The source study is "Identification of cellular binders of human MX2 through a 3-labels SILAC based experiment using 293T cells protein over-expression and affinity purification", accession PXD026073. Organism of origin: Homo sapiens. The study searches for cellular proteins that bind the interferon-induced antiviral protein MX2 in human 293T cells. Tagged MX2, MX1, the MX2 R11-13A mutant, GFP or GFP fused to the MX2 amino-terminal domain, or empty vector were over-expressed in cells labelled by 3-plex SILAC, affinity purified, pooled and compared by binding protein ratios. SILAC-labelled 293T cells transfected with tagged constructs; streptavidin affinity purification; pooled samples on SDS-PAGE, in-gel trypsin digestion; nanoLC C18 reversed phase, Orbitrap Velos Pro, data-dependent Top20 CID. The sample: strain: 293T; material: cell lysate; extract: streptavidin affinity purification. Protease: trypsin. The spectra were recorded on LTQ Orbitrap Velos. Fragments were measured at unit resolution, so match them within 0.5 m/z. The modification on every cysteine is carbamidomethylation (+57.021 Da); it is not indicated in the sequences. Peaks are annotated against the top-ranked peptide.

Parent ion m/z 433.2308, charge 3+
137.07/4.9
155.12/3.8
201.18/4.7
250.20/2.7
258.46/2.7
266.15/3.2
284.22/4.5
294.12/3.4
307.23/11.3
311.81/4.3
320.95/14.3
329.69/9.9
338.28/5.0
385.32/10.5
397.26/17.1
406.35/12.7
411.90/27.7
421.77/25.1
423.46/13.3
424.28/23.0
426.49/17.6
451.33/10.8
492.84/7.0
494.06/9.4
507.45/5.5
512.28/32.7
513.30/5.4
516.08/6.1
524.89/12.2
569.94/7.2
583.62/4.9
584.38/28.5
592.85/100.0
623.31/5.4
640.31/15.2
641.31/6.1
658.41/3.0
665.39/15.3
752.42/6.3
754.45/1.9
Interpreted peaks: 155.12: y(1)+; 284.22: y(2)+; 512.28: y(4)+; 640.31: y(5)+; 754.45: y(6)+; 524.89: y(8)++; 592.85: y(9)++; 250.20: b(2)+; 658.41: b(5)+; 329.69: b(5)++; 137.07: y(1)-H2O+; 266.15: y(2)-H2O+; 623.31: y(5)-NH3+; 311.81: y(5)-H2O++; 320.95: y(5)++ or b(5)-H2O++; 397.26: y(3)+ or b(3)+; 451.33: b(7)++ or y(7)++; 513.30: y(4)+ iso1; 641.31: y(5)+ iso1
Peptide: IK[+8.0142]M[+15.9949]FNQDIEK[+8.0142] - 0.99
Mods: a heavy SILAC label on K2, oxidation on M3 and a heavy SILAC label on K10; Formula: C44[13C]12H92N10[15N]4O18S; Calculated monoisotopic mass: 1296.6719 Da; Mass error: -1.0 ppm; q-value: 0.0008; Protein match: Interferon-induced GTP-binding protein Mx2 (MX2, P20592); Protein's organism: Homo sapiens; Order not shown by the fragments: M3-F4, D7-I8